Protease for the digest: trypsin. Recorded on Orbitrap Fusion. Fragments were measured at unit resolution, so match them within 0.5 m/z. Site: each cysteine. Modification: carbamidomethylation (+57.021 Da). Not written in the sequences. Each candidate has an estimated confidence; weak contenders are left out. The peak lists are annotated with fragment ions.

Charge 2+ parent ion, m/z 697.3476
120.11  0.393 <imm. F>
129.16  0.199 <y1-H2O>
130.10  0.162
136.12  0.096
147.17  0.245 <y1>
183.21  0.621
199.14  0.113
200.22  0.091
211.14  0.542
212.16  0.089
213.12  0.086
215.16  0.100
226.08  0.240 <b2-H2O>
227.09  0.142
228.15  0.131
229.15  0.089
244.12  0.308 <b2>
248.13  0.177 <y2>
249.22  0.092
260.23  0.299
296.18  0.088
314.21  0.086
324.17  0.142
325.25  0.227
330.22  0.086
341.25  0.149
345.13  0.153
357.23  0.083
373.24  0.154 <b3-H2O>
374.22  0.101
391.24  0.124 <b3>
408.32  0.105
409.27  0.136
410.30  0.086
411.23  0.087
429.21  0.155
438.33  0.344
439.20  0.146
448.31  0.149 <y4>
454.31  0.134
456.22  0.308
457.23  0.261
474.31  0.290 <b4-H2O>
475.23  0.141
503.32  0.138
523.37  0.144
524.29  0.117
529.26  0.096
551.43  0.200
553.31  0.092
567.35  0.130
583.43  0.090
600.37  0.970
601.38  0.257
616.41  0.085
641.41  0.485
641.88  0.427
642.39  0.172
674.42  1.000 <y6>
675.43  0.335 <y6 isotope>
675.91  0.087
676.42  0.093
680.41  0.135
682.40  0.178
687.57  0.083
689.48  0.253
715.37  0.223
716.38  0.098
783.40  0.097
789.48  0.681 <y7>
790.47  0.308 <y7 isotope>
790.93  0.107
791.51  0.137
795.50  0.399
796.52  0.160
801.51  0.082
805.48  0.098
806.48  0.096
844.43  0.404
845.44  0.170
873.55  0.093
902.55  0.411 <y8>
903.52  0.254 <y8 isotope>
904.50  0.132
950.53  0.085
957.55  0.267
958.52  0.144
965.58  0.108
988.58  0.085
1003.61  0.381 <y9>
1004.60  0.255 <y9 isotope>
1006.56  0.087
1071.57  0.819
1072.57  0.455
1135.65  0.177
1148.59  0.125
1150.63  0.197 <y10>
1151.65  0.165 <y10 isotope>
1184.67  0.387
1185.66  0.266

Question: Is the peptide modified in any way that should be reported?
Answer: No, there is none to report.

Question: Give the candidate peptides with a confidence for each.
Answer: ENFTIDPESITK [0.99]

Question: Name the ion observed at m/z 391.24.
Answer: m/z 391.24 is due to b3, that is, the first 3 residues (ENF), charge 1+.

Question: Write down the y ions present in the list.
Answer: y1, y2, y4, y6, y7, y8, y9 and y10.

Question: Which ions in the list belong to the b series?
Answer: b2 and b3.

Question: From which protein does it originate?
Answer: Glutamine--scyllo-inositol transaminase (Nmar_1748, A9A2W7), residues 123 to 134.